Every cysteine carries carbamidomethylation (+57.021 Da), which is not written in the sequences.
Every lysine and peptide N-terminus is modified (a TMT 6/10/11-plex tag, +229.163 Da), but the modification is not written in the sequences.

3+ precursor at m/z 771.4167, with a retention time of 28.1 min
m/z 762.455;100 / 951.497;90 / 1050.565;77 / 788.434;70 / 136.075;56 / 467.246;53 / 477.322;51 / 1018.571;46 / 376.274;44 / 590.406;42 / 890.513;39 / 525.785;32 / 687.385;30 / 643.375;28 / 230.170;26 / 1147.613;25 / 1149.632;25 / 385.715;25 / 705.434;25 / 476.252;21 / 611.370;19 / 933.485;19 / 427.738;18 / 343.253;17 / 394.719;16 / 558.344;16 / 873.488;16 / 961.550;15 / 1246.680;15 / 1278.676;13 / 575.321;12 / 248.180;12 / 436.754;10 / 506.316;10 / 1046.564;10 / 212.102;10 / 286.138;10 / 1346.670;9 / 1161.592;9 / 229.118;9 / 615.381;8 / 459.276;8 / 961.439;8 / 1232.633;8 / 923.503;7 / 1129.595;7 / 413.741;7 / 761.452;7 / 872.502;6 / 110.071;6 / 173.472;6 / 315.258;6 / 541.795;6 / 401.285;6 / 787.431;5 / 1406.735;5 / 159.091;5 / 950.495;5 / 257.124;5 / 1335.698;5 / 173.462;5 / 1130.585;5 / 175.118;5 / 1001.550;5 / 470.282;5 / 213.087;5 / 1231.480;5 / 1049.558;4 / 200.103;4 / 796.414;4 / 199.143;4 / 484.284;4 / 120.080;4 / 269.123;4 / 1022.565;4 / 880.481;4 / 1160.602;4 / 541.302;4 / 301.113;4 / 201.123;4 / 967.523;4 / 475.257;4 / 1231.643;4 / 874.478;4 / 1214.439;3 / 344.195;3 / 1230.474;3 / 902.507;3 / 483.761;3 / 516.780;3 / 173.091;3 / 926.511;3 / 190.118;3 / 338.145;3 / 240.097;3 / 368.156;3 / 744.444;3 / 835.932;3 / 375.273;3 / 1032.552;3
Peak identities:
175.118: y1 +R
401.285: y3 +IL
902.507: y7
1046.564: y9 +GS
1160.602: y10 +N
1231.643: y11 +A
343.253: b1 +I
506.316: b2 +Y
643.375: b3 +H
427.738: b5++ +PN
484.284: b6++ +I
541.302: b7++ +N
315.258: a1
615.381: a3
110.071: imm H
136.075: imm Y
230.170: tag ion
Peptide call: IYHPNINANGSICLDILR
Posterior probability: 0.90
Elemental formula: C99[13C]4H167N28[15N]O29S
Precursor mass error: -1.2 ppm
Explained intensity: 15%
Bonds covered: 11 of 17
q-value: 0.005
Stretches of unproven order: P4-N5, G10-S11, I12-D15

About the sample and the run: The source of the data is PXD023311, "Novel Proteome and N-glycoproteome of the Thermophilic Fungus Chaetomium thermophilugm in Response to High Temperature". Derived from Thermochaetoides thermophila. Conditions of this sample: strain: CGMCC 3.17990; material: mycelium; medium: CCM medium; time: 3 days growth; temperature: 30, 50 and 55 °C mixed in one TMT set; fraction: 12. The enzyme used for digestion was trypsin. Mass spectrometer: Q Exactive Plus. Fragmentation method: HCD.